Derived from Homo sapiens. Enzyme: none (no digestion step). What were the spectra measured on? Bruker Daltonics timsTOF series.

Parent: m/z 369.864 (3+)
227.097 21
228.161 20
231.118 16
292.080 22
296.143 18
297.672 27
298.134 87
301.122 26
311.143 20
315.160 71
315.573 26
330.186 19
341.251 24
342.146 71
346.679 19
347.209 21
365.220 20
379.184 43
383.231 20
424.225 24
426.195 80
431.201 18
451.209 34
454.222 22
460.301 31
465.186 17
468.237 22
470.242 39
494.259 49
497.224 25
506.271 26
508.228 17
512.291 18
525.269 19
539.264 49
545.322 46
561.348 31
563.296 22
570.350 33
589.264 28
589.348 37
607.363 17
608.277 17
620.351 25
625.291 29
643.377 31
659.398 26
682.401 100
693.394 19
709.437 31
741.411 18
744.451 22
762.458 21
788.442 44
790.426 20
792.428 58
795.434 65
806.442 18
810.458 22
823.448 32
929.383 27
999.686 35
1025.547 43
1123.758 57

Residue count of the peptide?
The peptide has 9 residues.

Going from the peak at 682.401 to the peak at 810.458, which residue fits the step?
The gap comes to 128.057. The residue that fits is glutamine (Q), residue mass 128.059.

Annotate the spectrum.
mz,ion
342.146,y2
470.242,y3
682.401,y5
810.458,y6
227.097,b2
298.134,b3
426.195,b4
539.264,b5
620.351,b6-18
341.251,IVK internal
365.220,VKH internal

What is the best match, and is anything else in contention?
PEAQIVKHW
Match confidence: confident

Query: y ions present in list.
y2, y3, y5 and y6.